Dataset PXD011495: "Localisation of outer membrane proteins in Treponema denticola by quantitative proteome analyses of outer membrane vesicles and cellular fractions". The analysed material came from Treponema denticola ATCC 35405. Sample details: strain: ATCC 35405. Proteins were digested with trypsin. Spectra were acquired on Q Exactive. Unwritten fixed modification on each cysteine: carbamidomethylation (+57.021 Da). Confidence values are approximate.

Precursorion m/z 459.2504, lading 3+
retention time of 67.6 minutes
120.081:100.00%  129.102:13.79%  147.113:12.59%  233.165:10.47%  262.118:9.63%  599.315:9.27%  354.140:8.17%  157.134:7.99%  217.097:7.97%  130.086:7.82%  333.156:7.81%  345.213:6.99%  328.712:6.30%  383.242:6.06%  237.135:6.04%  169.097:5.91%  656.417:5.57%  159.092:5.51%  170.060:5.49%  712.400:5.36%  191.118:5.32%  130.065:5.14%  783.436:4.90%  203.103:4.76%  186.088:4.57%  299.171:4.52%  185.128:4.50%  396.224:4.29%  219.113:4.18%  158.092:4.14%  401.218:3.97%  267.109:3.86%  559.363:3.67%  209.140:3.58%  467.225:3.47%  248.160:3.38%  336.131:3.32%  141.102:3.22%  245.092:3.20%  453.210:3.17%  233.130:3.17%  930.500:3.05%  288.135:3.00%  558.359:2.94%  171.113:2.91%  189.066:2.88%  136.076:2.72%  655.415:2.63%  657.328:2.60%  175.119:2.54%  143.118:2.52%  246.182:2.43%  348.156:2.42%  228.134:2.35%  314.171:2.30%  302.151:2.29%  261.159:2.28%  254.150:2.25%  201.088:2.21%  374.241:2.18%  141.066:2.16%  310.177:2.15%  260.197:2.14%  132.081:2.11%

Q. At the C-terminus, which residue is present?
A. Lysine, written K.

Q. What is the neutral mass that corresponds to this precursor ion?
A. Subtract 1.00728 from the m/z and multiply the result by 3: 1374.729 Da.

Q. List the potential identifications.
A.
1. FNAIFALSEHVK (99%)

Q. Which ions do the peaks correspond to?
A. y1 = 147.113, y2 = 246.182, y3 = 383.242, y5 = 599.315, y6 = 712.400, y7 = 783.436, y8 = 930.500, b2 = 262.118, b3 = 333.156, y1-H2O = 129.102, y1-NH3 = 130.086, b2-NH3 = 245.092, internal AI-CO = 157.134, internal NA-CO = 158.092, internal AI = 185.128, internal NA = 186.088, internal FA-CO = 191.118, internal HV-CO = 209.140, internal FA = 219.113, internal IF-CO = 233.165, internal HV = 237.135, internal IF = 261.159, internal EH = 267.109, internal NAI = 299.171, internal SEH-H2O = 336.131, internal SEH = 354.140, internal SEHV = 453.210, internal LSEH = 467.225, immonium F = 120.081

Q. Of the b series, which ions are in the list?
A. b2 and b3.

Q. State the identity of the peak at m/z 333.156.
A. For m/z 333.156, the assignment is b3: the first 3 residues (FNA), charge 1+.

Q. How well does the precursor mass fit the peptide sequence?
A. The error is -0.2 ppm, given a calculated m/z of 459.2505.

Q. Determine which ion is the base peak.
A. The peak at m/z 120.081 is immonium F: the immonium ion of phenylalanine.